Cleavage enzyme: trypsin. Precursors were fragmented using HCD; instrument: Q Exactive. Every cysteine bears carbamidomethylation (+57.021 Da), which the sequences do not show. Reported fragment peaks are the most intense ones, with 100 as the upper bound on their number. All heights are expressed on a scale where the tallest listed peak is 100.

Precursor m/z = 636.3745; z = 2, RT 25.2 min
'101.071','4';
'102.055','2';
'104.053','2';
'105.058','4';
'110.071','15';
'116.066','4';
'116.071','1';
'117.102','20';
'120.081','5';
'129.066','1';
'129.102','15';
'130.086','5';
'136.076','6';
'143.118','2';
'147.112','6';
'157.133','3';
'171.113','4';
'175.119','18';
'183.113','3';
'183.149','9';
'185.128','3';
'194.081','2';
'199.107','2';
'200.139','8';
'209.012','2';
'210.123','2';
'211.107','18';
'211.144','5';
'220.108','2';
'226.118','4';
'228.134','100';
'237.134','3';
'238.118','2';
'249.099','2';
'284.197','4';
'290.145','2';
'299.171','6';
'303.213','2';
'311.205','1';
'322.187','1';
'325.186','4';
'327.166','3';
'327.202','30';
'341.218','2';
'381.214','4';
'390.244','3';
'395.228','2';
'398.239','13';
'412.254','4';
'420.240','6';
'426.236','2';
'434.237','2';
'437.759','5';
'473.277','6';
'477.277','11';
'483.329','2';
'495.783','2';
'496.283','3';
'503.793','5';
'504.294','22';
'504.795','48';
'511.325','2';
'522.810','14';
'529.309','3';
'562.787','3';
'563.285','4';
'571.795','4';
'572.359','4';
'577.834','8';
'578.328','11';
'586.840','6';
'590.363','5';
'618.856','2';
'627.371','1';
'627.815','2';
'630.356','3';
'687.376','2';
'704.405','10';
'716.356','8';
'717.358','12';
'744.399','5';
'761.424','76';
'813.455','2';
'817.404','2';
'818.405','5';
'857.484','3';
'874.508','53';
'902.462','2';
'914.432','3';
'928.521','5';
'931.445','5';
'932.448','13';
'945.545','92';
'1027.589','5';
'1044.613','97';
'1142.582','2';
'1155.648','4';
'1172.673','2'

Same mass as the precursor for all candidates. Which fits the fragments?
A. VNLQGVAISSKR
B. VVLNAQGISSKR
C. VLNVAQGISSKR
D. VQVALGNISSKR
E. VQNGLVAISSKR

Final answer: D, VQVALGNISSKR. The matched b and y ions number 10 for A, 7 for B, 10 for C, 20 for D and 10 for E.

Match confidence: 99%
Peaks accounted for: immonium Q (101.071), internal-VA-CO (143.118), internal-AL-CO (157.133), internal-VA (171.113), y1 (175.119), internal-AL (185.128), a2 (200.139), b2-H2O (210.123), b2-NH3 (211.107), b2 (228.134), internal-VAL (284.197), internal-QVA (299.171), y2 (303.213), b3 (327.202), internal-VALG (341.218), y7(2+) (381.214), y3 (390.244), b4 (398.239), internal-QVAL (412.254), y8(2+) (437.759), y9(2+) (473.277), y4 (477.277), a5 (483.329), b5 (511.325), y10(2+) (522.810), y11-H2O(2+) (577.834), y11-NH3(2+) (578.328), y11(2+) (586.840), y5 (590.363), precursor-H2O(2+) (627.371), y6-NH3 (687.376), y6 (704.405), y7-NH3 (744.399), y7 (761.424), y8-NH3 (857.484), y8 (874.508), y9-NH3 (928.521), y9 (945.545), y10-NH3 (1027.589), y10 (1044.613), y11-NH3 (1155.648), y11 (1172.673)
Probable second peptide in the scan: GAPLNTPVTEDR (2+), giving b2 (129.066), b3 (226.118), y2 (290.145), y6 (716.356), y7 (817.404), y8 (931.445)